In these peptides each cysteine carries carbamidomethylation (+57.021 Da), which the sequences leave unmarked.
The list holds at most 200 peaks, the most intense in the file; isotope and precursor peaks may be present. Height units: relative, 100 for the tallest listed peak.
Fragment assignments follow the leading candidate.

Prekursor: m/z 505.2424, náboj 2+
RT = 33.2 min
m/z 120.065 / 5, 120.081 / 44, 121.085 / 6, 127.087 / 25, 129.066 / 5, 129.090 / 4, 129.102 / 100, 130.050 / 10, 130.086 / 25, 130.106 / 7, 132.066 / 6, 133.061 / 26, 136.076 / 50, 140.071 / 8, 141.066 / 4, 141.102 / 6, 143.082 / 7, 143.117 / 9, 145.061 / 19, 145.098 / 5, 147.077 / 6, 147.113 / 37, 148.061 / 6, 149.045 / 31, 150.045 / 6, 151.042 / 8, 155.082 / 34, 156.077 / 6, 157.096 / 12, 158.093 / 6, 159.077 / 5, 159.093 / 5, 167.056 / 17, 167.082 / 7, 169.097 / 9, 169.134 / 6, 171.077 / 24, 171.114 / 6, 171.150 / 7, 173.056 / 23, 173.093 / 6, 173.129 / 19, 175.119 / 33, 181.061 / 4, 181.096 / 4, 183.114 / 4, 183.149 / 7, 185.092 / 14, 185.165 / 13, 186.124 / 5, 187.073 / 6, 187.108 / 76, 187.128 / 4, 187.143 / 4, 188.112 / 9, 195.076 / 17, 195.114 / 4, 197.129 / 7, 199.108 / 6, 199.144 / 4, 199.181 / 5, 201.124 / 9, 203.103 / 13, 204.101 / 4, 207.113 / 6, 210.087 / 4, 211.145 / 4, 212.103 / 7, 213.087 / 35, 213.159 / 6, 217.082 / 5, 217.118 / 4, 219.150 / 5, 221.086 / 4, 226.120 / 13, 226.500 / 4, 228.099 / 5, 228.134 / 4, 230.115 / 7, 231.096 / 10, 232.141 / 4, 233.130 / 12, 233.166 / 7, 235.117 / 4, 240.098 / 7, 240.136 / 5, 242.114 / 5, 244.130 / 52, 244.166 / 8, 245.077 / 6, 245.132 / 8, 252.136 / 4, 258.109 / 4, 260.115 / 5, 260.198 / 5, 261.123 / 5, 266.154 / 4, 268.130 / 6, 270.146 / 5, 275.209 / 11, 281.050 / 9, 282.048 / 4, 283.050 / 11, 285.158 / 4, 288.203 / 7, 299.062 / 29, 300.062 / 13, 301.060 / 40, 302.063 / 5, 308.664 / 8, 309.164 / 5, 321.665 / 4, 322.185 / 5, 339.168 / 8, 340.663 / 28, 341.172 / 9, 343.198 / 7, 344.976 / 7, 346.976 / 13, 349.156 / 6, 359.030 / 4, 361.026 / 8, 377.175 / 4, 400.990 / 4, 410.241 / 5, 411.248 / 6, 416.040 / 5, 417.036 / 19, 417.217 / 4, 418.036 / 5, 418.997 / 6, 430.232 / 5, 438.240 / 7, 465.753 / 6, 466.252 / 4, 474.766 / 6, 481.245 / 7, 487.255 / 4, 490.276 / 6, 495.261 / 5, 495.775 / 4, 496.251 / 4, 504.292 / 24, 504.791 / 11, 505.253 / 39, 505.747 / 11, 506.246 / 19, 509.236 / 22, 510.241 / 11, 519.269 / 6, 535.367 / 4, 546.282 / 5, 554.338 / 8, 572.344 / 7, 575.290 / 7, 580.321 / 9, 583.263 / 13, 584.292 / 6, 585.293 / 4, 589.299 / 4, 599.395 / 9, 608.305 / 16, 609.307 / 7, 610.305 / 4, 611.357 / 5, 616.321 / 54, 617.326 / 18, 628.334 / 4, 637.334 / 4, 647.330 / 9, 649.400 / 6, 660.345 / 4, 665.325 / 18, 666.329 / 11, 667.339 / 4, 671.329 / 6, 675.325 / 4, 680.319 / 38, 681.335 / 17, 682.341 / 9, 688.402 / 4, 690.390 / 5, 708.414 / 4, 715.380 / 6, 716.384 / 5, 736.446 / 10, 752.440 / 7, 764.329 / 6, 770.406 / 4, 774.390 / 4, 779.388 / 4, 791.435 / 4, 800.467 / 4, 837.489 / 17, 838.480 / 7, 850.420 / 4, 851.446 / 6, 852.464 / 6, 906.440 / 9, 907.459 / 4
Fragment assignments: 175.12 [y1 +R] | 322.19 [y2 +F] | 583.26 [y4 +NM[+15.9949]] | 680.32 [y5 +P] | 340.66 [y5^2] | 779.39 [y6 +V] | 231.10 [b2 +ET] | 158.09 [y1-17] | 519.27 [y4-64] | 616.32 [y5-64] | 308.66 [y5-64^2] | 213.09 [b2-18] | 203.10 [a2] | 120.08 [immonium F] | 121.09 [immonium F iso1] | 309.16 [y5-64^2 iso1] | 617.33 [y5-64 iso1]
What it could be: {"ETVPNM[+15.9949]FR": "good"}
Formula: C43H68N12O14S | Calculated mass: 1008.4699 Da | Explained intensity: 15% | Cleavages seen: 5 of 7 | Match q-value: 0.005 | Measured neutral mass: 1008.470 Da

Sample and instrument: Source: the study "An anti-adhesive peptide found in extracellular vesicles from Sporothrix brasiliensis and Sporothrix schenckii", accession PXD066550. The sample under study is from Sporothrix sp. Digestion of the proteins employed trypsin. The instrument in this experiment was Orbitrap Exploris 480; ions were fragmented by HCD.